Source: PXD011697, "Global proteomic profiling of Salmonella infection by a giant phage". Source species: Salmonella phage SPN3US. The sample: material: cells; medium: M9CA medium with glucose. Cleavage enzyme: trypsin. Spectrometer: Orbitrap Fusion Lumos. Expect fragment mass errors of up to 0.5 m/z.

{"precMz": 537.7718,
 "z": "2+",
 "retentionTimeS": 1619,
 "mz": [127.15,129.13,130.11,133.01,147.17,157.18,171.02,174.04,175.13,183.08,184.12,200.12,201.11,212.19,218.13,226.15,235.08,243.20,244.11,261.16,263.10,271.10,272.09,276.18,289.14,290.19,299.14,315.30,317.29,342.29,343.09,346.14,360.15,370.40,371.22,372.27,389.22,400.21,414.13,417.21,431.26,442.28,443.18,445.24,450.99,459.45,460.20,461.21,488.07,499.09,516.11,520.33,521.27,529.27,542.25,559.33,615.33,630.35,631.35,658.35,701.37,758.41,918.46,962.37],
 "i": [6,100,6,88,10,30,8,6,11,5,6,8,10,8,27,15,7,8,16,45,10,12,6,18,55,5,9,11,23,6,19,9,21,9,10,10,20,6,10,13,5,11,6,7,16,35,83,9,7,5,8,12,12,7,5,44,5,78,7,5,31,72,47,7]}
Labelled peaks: 147.17 = y1 | 261.16 = y2 | 389.22 = y3 | 460.20 = y4 | 559.33 = y5 | 630.35 = y6 | 701.37 = y7 | 758.41 = y8 | 918.46 = y9 | 157.18 = b2 | 445.24 = b5 | 516.11 = b6 | 615.33 = b7 | 243.20 = y2-H2O | 244.11 = y2-NH3 | 371.22 = y3-H2O | 442.28 = y4-H2O | 542.25 = y5-NH3 | 299.14 = b3-H2O | 129.13 = a2 | 289.14 = a3 | 346.14 = a4 | 417.21 = a5 | 658.35 = a8 | 461.21 = y4 isotope | 631.35 = y6 isotope
Top candidate: GVC(+57.02)GAAVAQNK (99%)
Mods: carbamidomethylation on C3
Chemical formula: C43H75N15O15S
Error: +0.3 ppm
Share of listed intensity explained: 60%
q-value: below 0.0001